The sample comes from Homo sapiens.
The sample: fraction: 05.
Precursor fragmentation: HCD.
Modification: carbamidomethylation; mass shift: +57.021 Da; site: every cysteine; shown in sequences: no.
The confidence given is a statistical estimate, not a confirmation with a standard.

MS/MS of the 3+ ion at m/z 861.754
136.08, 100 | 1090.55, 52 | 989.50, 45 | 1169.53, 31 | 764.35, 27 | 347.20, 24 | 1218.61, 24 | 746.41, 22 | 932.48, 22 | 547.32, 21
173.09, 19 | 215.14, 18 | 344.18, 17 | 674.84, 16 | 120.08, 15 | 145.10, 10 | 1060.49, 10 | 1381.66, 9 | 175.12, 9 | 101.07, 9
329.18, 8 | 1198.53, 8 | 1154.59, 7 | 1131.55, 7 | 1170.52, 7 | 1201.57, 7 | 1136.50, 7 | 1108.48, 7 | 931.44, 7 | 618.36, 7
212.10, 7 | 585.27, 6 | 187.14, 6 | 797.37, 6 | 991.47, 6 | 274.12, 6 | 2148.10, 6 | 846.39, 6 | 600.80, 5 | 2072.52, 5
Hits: {"TAVGLSEMAAEAAYQTGADQASITAR": "99%"}
Molecular formula: C107H175N31O41S
Explained intensity: 70%
Residues whose order the peaks leave open: T1-A2, V3-G4, L5-A10, A18-D19, S22-I23, T24-A25
Labelled peaks: immonium Y (136.08) | y11 (1090.55) | y10 (989.50) | y3 (347.20) | y12 (1218.61) | y7 (746.41) | y9 (932.48) | y5 (547.32) | b2 (173.09) | internal-IT (215.14) | a2 (145.10) | b11 (1060.49) | y13 (1381.66) | y1 (175.12) | immonium Q (101.07) | b4 (329.18) | b12 (1131.55) | y12-NH3 (1201.57) | b10 (931.44) | y6 (618.36) | internal-IT-CO (187.14) | y12-H2O²⁺ (600.80)